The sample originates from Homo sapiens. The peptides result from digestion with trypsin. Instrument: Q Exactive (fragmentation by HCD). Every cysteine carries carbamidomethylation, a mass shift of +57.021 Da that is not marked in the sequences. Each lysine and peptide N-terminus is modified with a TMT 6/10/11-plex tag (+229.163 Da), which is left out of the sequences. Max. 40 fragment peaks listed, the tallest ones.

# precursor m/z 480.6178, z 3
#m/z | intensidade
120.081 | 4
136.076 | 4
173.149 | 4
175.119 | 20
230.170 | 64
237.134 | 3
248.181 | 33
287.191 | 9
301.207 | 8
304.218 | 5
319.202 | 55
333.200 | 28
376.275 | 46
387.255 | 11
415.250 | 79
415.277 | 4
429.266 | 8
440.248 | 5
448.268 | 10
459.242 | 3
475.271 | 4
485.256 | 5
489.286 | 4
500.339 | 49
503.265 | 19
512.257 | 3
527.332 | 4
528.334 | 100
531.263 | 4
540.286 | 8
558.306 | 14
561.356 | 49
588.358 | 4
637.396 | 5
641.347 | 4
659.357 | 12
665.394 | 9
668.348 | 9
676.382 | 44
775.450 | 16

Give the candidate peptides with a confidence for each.
  GQLHVDGQK (99%)

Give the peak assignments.
cleaved tag 230.170, int. HV 237.134, b1 287.191, b4++ 333.200, y1 376.275, a2 387.255, b2 415.250, b6++ 440.248, a3 500.339, b3 528.334, y3 561.356, a4 637.396, y4-NH3 659.357, b4 665.394, y4 676.382, y5 775.450

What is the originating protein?
Phosphoribosylformylglycinamidine synthase (PFAS, O15067), residues 237 to 245.

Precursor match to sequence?
m/z (calc) = 480.6172; error = +1.2 ppm.

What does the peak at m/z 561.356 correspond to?
You are looking at y3 at m/z 561.356, which corresponds to the last 3 residues (GQK), charge 1+.